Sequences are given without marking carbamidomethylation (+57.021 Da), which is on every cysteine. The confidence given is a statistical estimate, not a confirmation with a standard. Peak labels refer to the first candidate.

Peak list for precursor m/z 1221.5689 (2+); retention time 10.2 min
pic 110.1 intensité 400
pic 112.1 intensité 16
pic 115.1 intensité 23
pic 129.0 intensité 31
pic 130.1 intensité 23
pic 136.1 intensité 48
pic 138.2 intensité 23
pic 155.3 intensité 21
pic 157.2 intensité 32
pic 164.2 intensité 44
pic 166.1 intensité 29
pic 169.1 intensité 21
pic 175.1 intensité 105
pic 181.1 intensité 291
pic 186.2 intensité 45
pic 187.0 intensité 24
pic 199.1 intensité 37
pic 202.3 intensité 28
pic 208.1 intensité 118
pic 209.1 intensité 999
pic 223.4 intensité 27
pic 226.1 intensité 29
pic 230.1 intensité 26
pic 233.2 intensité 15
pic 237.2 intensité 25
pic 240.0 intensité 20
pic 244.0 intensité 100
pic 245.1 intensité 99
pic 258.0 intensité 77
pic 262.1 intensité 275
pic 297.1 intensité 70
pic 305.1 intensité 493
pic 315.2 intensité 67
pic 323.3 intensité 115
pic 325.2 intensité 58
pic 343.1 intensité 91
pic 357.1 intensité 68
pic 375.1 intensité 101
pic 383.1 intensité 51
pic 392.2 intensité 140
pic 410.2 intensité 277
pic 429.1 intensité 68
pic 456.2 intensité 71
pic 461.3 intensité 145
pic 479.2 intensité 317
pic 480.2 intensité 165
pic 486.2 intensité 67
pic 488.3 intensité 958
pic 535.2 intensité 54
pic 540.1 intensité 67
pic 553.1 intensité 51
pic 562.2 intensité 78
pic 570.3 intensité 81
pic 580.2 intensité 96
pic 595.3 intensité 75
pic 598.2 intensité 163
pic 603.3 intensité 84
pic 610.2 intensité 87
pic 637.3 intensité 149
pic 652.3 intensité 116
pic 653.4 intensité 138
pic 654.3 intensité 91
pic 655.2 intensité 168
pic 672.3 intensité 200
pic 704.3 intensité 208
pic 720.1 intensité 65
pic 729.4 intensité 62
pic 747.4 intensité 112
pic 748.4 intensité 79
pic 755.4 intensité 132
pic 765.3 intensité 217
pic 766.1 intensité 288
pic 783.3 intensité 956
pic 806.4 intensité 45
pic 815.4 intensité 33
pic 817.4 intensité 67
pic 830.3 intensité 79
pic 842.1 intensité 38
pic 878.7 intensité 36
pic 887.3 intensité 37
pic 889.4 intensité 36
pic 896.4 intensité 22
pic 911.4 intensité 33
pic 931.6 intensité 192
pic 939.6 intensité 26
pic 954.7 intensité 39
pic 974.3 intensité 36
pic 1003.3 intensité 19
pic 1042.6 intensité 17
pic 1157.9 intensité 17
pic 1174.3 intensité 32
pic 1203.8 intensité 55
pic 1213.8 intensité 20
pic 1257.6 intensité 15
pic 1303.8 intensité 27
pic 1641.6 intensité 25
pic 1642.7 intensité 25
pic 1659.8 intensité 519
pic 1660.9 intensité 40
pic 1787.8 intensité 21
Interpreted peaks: 175.1 is y1 | 262.1 is y2 | 375.1 is y3 | 488.3 is y4 | 603.3 is y5 | 704.3 is y6 | 817.4 is y7 | 931.6 is y8 | 652.3 is y11^2 | 1659.8 is y14 | 830.3 is y14^2 | 1787.8 is y15 | 209.1 is b2 | 323.3 is b3 | 410.2 is b4 | 598.2 is b6 | 655.2 is b7 | 783.3 is b8 | 157.2 is y1-H2O | 1042.6 is y9-H2O | 305.1 is b3-H2O | 392.2 is b4-H2O | 479.2 is b5-H2O | 580.2 is b6-H2O | 637.3 is b7-H2O | 765.3 is b8-H2O | 766.1 is b8-NH3 | 747.4 is b14-H2O^2 | 181.1 is a2 | 755.4 is a8 | 570.3 is a6 or b11^2 | 1660.9 is y14+i
Rank 1: HANSSTGQPCVENENLTDLISR (99%)
Elemental formula: C98H160N32O39S; Share of listed intensity explained: 67%; Backbone bonds with an ion: 15 of 21; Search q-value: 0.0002; Observed mass: 2441.123 Da

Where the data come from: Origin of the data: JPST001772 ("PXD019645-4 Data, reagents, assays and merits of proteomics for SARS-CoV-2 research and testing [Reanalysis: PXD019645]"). Proteins were proteolysed with trypsin. The spectra were recorded on Orbitrap Fusion Lumos. Expect fragment mass errors of up to 0.5 m/z.